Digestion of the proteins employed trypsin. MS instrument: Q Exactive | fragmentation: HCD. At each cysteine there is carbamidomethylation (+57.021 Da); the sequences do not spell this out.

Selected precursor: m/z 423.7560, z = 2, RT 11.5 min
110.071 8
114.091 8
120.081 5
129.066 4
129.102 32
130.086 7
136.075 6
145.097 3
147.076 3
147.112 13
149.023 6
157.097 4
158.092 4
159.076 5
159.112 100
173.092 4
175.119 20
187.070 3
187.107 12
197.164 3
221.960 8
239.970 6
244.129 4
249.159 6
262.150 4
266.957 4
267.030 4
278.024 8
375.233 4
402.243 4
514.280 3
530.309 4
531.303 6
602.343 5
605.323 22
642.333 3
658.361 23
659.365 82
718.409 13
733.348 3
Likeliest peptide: KLTELSR [very high]
Modifications: none | Formula: C36H67N11O12 | Share of listed intensity explained: 15% | Order not shown by the fragments: T3-E4
Fragment assignments: y1 175.12, y2 262.15, y3 375.23, y5 605.32, y6 718.41, y1-NH3 158.09, y4-NH3++ 244.13